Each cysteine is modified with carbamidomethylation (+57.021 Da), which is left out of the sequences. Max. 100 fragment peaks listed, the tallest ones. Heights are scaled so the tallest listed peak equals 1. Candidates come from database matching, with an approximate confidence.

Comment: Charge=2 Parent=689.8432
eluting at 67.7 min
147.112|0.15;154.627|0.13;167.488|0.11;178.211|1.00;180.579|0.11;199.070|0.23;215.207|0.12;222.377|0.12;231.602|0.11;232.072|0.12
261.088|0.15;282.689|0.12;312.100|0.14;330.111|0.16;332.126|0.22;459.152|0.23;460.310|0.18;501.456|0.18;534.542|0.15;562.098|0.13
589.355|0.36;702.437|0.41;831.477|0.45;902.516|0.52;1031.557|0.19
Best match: ESMEAEIESLLK
Estimated confidence: confident
Modified residues: none
Elemental formula: C58H99N13O23S
Calculated monoisotopic mass: 1377.6697 Da
Explained intensity: 56%
Bonds covered: 7 of 11
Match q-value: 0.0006
Precursor neutral mass: 1377.672 Da
Peptide ends: one end was not made by the enzyme
Order not fixed by the main ion series: E1-M3, S9-L11
Assignments: 902.516 = y_8 | 831.477 = y_7 | 702.437 = y_6 | 589.355 = y_5 | 199.070 = b_2-18 | 459.152 = b_4-18 | 332.126 = int MEA | 1031.557 = y_9 | 460.310 = y_4 | 330.111 = b_3-18 | 147.112 = y_1 | 261.088 = int ME

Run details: Proteolysis was carried out with trypsin. Instrument: Orbitrap Fusion Lumos, HCD.